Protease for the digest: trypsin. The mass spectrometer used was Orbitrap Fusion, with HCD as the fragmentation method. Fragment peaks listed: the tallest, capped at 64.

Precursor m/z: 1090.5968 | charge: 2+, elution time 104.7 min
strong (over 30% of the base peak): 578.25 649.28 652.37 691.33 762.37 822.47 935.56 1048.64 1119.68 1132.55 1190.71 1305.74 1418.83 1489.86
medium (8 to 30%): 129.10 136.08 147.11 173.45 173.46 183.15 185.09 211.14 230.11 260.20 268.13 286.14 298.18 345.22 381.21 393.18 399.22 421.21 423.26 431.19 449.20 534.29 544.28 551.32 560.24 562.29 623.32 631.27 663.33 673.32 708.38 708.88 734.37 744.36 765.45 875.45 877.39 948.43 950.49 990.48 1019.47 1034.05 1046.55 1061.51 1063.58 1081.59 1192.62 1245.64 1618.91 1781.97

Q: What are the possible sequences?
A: IPSTYEAIDAALLGITQYLK
ID confidence: near certain

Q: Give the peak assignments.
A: y1-H2O (129.10), immonium Y (136.08), y1 (147.11), a2 (183.15), int. PS (185.09), b2 (211.14), int. TQ (230.11), y2 (260.20), int. PST-H2O (268.13), int. PST (286.14), b3 (298.18), b4-H2O (381.21), int. TQY (393.18), b4 (399.22), y3 (423.26), int. PSTY (449.20), y4-NH3 (534.29), b5-H2O (544.28), y4 (551.32), b5 (562.29), int. PSTYE (578.25), int. PSTYEA (649.28), y5 (652.37), a6 (663.33), b6-H2O (673.32), b6 (691.33), a7 (734.37), b7-H2O (744.36), b7 (762.37), y6 (765.45), y7 (822.47), b8 (875.45), y8 (935.56), b9 (990.48), y19^2 (1034.05), y9 (1048.64), b10 (1061.51), precursor-H2O^2 (1081.59), y10 (1119.68), b11 (1132.55), y11 (1190.71), b12 (1245.64), y12 (1305.74), y13 (1418.83), y14 (1489.86), y15 (1618.91), y16 (1781.97)

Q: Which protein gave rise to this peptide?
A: Response regulator receiver domain protein (SMUL_2706, A0AA86E3M0, Sulfurospirillum multivorans), residues 259 to 278.

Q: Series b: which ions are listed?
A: b2, b3, b4, b5, b6, b7, b8, b9, b10, b11 and b12.